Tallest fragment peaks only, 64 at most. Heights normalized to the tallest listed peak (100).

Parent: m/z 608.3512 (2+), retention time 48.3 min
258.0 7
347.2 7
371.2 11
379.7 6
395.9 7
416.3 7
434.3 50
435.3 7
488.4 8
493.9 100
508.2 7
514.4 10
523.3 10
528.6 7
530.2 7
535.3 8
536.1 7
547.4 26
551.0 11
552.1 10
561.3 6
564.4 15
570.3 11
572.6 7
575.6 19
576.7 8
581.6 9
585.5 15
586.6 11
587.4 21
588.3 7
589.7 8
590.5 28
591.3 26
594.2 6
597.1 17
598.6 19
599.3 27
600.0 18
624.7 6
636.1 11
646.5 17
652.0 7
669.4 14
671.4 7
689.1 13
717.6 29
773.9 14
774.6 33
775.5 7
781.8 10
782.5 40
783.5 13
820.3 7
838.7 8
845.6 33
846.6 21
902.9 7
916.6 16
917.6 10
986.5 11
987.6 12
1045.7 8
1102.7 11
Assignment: IGEAAQVLSTVK
Match confidence: high
Modifications: none; Chemical formula: C53H94N14O18; Theoretical neutral mass: 1214.6871 Da; Precursor error: +0.7 ppm; Share of listed intensity explained: 40%; Bonds covered: 9 of 11; Peptide ends: one end was not made by the enzyme; Order not fixed by the main ion series: T10-K12
Peak annotations:
y3+	347.2
b4+	371.2
y4-H2O+	416.3
y4+	434.3
y4+ M+1	435.3
y10++	523.3
y5+	547.4
b6+	570.3
precursor-H2O++	599.3
y6+	646.5
b7+	669.4
y7+	774.6
y7+ M+1	775.5
b8+	782.5
b8+ M+1	783.5
y8+	845.6
y8+ M+1	846.6
y9+	916.6
y9+ M+1	917.6
y10+	1045.7
y11+	1102.7

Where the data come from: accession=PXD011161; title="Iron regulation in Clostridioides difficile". Species of origin: Clostridioides difficile 050-P50-2011. Conditions of this sample: material: cells (cytoplasmic proteome); genotype: wild type; treatment: high iron; dose: 15 µM iron; time: exponential growth phase; medium: Clostridium difficile minimal medium (CDMM). Protein digestion was performed with trypsin. Measured on LTQ Orbitrap Elite (CID). Low-resolution MS/MS; allow 0.5 m/z on fragment masses.